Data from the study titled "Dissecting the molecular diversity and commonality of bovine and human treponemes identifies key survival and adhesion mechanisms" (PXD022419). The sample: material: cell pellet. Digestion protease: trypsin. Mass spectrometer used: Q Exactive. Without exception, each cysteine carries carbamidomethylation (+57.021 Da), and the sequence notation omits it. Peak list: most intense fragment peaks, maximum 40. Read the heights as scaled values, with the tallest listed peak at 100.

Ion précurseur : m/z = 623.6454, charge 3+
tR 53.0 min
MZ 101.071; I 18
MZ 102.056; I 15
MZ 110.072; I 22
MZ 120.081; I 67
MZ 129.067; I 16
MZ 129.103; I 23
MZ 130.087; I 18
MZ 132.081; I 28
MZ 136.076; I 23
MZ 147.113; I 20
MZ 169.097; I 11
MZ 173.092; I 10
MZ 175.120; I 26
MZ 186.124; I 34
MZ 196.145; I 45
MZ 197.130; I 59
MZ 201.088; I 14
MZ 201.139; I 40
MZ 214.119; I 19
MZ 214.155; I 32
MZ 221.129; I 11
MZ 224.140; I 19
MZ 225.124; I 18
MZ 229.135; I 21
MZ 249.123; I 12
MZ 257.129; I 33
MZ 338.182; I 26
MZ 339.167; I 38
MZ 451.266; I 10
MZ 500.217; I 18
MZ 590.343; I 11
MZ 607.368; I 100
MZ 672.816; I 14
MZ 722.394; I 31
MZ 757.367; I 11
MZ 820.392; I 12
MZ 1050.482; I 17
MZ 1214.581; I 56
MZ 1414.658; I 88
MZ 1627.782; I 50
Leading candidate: QLNVAEFTEDDIRYR
Conf.: 0.99
Molecular formula: C81H125N23O28
Calculated mass: 1867.9064 Da
Mass error: +4.2 ppm
Bond coverage: 8 of 14
Order not fixed by the main ion series: Q1-L2, A5-E6, F7-D10, I12-R13
Annotation: 607.368 [y4]; 1414.658 [y11]; 120.081 [imm(F)]; 1214.581 [y9]; 1627.782 [y13]; 339.167 [b3-NH3]; 186.124 [NV-CO internal]; 214.155 [a2]; 722.394 [y5]; 175.120 [y1]; 338.182 [y2]; 136.076 [imm(Y)]; 214.119 [NV internal]; 224.140 [b2-H2O]; 101.071 [a1]; 225.124 [b2-NH3]; 1050.482 [y8-NH3]; 102.056 [imm(E)]; 201.088 [AE internal]; 820.392 [y6-NH3]; 249.123 [FT internal]; 221.129 [FT-CO internal]; 590.343 [y4-NH3]; 757.367 [y12²⁺]; 173.092 [AE-CO internal]